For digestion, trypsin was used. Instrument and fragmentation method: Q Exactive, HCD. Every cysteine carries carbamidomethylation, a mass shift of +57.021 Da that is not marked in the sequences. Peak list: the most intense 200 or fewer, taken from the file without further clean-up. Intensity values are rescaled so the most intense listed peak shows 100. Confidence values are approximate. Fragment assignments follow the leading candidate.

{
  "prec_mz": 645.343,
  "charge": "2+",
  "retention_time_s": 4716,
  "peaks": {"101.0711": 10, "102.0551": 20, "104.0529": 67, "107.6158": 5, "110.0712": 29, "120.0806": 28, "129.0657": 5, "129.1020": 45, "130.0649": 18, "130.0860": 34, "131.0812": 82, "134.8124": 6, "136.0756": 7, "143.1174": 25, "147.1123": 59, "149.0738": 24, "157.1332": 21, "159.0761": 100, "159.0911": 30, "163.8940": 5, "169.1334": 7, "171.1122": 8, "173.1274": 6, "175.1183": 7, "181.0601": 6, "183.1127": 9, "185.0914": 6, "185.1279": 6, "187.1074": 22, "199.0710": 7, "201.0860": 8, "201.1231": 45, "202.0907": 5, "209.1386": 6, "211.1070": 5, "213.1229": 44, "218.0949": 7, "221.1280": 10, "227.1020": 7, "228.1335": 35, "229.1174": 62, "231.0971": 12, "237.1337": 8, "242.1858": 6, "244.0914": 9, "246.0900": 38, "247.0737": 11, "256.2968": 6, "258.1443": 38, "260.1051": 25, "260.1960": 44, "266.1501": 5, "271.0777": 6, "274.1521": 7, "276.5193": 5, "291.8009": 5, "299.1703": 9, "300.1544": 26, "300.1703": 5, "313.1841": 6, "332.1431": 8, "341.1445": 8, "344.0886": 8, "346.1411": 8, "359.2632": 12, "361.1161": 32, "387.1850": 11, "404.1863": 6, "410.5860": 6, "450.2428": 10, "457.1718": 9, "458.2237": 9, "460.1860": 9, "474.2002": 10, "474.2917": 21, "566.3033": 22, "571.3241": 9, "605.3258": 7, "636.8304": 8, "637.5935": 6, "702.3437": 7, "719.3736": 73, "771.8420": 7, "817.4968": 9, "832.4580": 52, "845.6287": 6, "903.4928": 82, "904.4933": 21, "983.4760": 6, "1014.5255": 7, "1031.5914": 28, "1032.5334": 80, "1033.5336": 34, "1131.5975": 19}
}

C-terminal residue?
Lysine [K].

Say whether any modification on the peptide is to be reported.
No modification to report.

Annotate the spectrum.
147.1123 -> y1, 260.1960 -> y2, 359.2632 -> y3, 474.2917 -> y4, 605.3258 -> y5, 719.3736 -> y6, 832.4580 -> y7, 903.4928 -> y8, 1032.5334 -> y9, 1131.5975 -> y10, 566.3033 -> y10^2, 159.0761 -> b2, 258.1443 -> b3, 387.1850 -> b4, 458.2237 -> b5, 129.1020 -> y1-H2O, 130.0860 -> y1-NH3, 242.1858 -> y2-H2O, 702.3437 -> y6-NH3, 1014.5255 -> y9-H2O, 131.0812 -> a2, 636.8304 -> precursor-NH3^2, 143.1174 -> AV-CO internal, 157.1332 -> AL-CO internal, 171.1122 -> AV internal, 185.1279 -> AL internal, 201.0860 -> EA internal, 201.1231 -> VE-CO internal, 211.1070 -> VE-H2O internal, 218.0949 -> NM-CO internal, 228.1335 -> LN internal, 229.1174 -> VE internal, 246.0900 -> NM internal, 247.0737 -> MD internal, 299.1703 -> ALN internal, 300.1544 -> AVE internal, 346.1411 -> MDV internal, 361.1161 -> NMD internal, 460.1860 -> NMDV internal, 474.2002 -> LNMD internal, 102.0551 -> immonium E, 104.0529 -> immonium M, 904.4933 -> y8 M+1, 1033.5336 -> y9 M+1

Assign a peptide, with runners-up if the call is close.
SAVEALNMDVLK
Confidence: confident